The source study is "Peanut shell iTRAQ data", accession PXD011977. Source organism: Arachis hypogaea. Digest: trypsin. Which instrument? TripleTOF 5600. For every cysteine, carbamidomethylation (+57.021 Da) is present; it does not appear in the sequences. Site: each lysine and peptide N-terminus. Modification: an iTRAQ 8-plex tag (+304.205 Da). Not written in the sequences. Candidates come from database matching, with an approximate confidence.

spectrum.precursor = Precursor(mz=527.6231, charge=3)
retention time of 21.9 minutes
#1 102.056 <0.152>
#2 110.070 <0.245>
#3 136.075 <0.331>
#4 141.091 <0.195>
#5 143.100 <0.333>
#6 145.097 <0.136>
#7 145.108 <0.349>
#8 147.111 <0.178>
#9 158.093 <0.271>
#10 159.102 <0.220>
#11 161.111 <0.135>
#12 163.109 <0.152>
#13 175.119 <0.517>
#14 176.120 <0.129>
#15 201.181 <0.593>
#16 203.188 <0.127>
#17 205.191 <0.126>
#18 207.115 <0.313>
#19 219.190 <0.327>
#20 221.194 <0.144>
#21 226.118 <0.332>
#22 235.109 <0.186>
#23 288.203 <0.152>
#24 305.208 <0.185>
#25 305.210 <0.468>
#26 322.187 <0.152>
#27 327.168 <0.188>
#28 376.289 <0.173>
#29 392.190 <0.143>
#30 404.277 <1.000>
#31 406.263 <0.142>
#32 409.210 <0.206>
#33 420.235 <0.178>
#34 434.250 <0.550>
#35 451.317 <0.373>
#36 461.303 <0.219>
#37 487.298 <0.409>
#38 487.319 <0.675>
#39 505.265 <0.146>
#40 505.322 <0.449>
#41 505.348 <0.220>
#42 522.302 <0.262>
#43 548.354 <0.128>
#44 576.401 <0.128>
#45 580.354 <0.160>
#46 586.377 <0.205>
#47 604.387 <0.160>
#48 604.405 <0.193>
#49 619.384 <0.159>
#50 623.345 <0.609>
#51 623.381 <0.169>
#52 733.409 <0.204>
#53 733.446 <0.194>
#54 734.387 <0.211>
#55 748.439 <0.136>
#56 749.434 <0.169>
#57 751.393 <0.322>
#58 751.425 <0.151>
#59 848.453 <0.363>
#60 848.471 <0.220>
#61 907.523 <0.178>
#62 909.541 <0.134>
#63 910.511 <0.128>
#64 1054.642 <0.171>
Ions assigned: y1 +R 175.12, y2 +F 322.19, y4 +LS 522.30, y5 +T 623.35, y7 +PQ 848.47, b1 +V 404.28, b2 +T 505.32, b3 +V 604.41, b4 +E 733.45, y1-NH3 158.09, y3-NH3 392.19, y6-H2O 733.41, y6-NH3 734.39, b2-H2O 487.32, b3-H2O 586.38, a1 376.29, a3 576.40, internal PQT 327.17, immonium E 102.06, intact tag 305.21, y1 13C 176.12
Shortlist:
  VTVEPQTLSFR | confident
Molecular formula: C64[13C]7H117N18[15N]O21
Monoisotopic mass: 1579.8877 Da
Explained intensity: 40%
Cleavages seen: 8 of 10
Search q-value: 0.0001
Order not fixed by the main ion series: P5-Q6, L8-S9